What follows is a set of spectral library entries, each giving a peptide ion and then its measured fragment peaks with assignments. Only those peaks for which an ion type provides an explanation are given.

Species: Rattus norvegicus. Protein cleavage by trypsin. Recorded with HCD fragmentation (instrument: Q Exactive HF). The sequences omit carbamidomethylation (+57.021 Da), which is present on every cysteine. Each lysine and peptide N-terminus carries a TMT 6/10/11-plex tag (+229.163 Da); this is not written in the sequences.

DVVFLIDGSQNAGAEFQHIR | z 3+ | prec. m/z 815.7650
101.072 : 14% <Q immonium>, 110.072 : 5% <H immonium>, 120.081 : 17% <F immonium>, 158.093 : 4% <y1-NH3>
173.056 : 4% <internal DG>, 175.119 : 18% <y1>, 186.087 : 4% <internal NA>, 216.098 : 5% <internal SQ>
229.120 : 5% <internal ID>, 230.170 : 8% <cleaved tag>, 242.078 : 4% <internal DGS-H2O>, 243.110 : 7% <internal QN>
260.088 : 3% <internal DGS>, 286.141 : 6% <internal IDG>, 288.203 : 12% <y2>, 342.203 : 4% <internal LID>
345.198 : 6% <b1>, 416.271 : 4% <a2>, 425.264 : 19% <y3>, 444.267 : 14% <b2>
479.251 : 5% <y8²⁺>, 514.767 : 5% <y9²⁺>, 543.335 : 47% <b3>, 553.321 : 12% <y4>
627.309 : 5% <y11-NH3²⁺>, 662.412 : 4% <a4>, 690.404 : 91% <b4>, 699.332 : 3% <y13-NH3²⁺>
700.390 : 22% <y5>, 803.488 : 100% <b5>, 829.434 : 20% <y6>, 900.468 : 15% <y7>
916.573 : 36% <b6>, 940.470 : 4% <y8-NH3>, 957.492 : 65% <y8>, 1028.529 : 35% <y9>
1031.601 : 26% <b7>, 1088.622 : 9% <b8>, 1125.554 : 7% <y10-NH3>, 1142.574 : 32% <y10>
1157.648 : 6% <b9-H2O>, 1175.648 : 10% <b9>, 1253.610 : 5% <y11-NH3>, 1270.635 : 6% <y11>
1397.668 : 3% <y13-NH3>, 1414.677 : 5% <y13>, 1512.690 : 5% <y14-NH3>, 1529.723 : 8% <y14>
Confidence in the match: 0.99

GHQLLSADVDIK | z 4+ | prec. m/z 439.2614
101.071 : 5% <Q immonium>, 110.072 : 17% <H immonium>, 159.077 : 2% <internal SA>, 173.129 : 2% <internal LS-CO>
183.113 : 2% <internal LS-H2O>, 187.108 : 3% <internal DV-CO>, 201.123 : 15% <internal LS>, 215.103 : 4% <internal DV>
230.171 : 15% <cleaved tag>, 245.184 : 3% <y2²⁺>, 274.103 : 4% <internal SAD>, 276.658 : 32% <b3²⁺>
333.201 : 40% <b4²⁺>, 376.276 : 100% <y1>, 387.186 : 4% <internal LSAD>, 389.742 : 16% <b5²⁺>
424.253 : 28% <b2>, 459.770 : 5% <b7-H2O²⁺>, 468.776 : 2% <b7²⁺>, 489.360 : 28% <y2>
517.287 : 2% <b8-H2O²⁺>, 517.779 : 3% <b8-NH3²⁺>, 526.291 : 27% <b8²⁺>, 552.310 : 15% <b3>
586.376 : 4% <y3-H2O>, 604.388 : 15% <y3>, 633.339 : 2% <b10²⁺>, 665.395 : 13% <b4>
778.480 : 6% <b5>, 1051.575 : 2% <b8>
Confidence in the match: 0.99